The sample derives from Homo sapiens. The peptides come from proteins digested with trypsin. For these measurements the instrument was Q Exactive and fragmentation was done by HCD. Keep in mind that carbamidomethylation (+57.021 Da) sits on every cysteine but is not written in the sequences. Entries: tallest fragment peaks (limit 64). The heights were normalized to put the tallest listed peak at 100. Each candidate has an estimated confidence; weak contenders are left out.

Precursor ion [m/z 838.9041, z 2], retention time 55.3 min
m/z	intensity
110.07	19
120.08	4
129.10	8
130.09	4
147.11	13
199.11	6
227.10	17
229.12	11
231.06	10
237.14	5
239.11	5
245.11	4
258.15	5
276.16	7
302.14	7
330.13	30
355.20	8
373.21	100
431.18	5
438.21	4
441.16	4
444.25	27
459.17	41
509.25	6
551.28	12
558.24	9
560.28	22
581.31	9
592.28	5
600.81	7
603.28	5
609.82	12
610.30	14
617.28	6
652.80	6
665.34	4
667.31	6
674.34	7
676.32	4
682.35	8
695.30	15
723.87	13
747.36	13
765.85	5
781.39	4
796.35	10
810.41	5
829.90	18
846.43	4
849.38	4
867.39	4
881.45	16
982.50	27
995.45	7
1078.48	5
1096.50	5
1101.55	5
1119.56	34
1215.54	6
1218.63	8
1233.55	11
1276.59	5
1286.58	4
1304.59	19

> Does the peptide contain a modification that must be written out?
No, none to report.

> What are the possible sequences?
DDVEVHTAQTHAPEK
Chance of being right: 99%

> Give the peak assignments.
{"147.11": "y1", "276.16": "y2", "373.21": "y3", "444.25": "y4", "581.31": "y5", "682.35": "y6", "810.41": "y7", "881.45": "y8", "982.50": "y9", "1119.56": "y10", "560.28": "y10²⁺", "1218.63": "y11", "609.82": "y11²⁺", "674.34": "y12²⁺", "723.87": "y13²⁺", "781.39": "y14²⁺", "231.06": "b2", "330.13": "b3", "459.17": "b4", "558.24": "b5", "695.30": "b6", "796.35": "b7", "867.39": "b8", "995.45": "b9", "1096.50": "b10", "1233.55": "b11", "617.28": "b11²⁺", "1304.59": "b12", "652.80": "b12²⁺", "765.85": "b14²⁺", "129.10": "y1-H2O", "130.09": "y1-NH3", "258.15": "y2-H2O", "355.20": "y3-H2O", "1101.55": "y10-H2O", "551.28": "y10-H2O²⁺", "600.81": "y11-H2O²⁺", "441.16": "b4-H2O", "849.38": "b8-H2O", "1078.48": "b10-H2O", "1215.54": "b11-H2O", "1286.58": "b12-H2O", "302.14": "a3", "431.18": "a4", "667.31": "a6", "1276.59": "a12", "829.90": "precursor-H2O²⁺", "199.11": "internal-PE-CO", "227.10": "internal-PE", "229.12": "internal-VE", "237.14": "internal-VH", "239.11": "internal-HT", "438.21": "internal-HTAQ", "110.07": "H immonium"}

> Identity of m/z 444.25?
Ion: y4. m/z: 444.25. Corresponds to the last 4 residues (APEK), charge 1+.

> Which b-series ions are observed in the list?
b2, b3, b4, b5, b6, b7, b8, b9, b10, b11, b12 and b14.

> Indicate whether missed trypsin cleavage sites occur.
No.

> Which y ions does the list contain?
y1, y2, y3, y4, y5, y6, y7, y8, y9, y10, y11, y12, y13 and y14.